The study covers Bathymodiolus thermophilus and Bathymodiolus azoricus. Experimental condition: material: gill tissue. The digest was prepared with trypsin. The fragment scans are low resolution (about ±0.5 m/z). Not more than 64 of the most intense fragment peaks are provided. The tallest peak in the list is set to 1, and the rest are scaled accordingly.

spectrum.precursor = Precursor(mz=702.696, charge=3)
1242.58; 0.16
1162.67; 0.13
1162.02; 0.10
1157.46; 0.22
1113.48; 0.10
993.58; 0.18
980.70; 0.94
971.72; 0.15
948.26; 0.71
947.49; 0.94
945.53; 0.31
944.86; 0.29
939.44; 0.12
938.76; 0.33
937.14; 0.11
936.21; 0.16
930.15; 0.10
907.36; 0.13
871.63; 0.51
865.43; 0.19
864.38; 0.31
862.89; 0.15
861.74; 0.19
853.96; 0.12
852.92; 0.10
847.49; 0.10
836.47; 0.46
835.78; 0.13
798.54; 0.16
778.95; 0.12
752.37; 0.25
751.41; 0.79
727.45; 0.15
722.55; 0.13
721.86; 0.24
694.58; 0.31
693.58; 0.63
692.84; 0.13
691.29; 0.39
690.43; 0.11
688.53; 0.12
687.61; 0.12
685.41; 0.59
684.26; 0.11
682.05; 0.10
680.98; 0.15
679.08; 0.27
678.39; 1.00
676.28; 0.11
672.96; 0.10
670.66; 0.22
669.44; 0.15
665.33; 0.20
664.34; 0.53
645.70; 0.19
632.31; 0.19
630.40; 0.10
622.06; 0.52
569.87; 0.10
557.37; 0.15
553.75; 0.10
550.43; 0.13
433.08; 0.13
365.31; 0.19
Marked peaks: y(3) 365.31, y(5) 550.43, y(10)²⁺ 553.75, b(11)²⁺ 557.37, b(12)²⁺ 622.06, y(18)³⁺ 632.31, y(6) 664.34, y(6) 13C 665.33, b(13)²⁺ 678.39, b(14)²⁺ 721.86, y(7) 751.41, y(7) 13C 752.37, b(15)²⁺ 778.95, y(8)-NH3 847.49, y(16)²⁺ 861.74, y(8) 864.38, y(8) 13C 865.43, b(17)²⁺ 871.63, b(18)-H2O²⁺ 936.21, b(18)²⁺ 944.86, y(18)²⁺ 947.49, b(19)-H2O²⁺ 971.72, b(19)²⁺ 980.70, y(9) 993.58, b(11) 1113.48, b(12) 1242.58
Match: VIGDTGDKVDIELSNNAFAK
Match confidence: almost certain
Lower-ranked matches: none close
Share of listed intensity explained: 53% | Backbone bonds with an ion: 11 of 19 | Order not shown by the fragments: V1-I2, G3-D4, T5-D10, N16-A17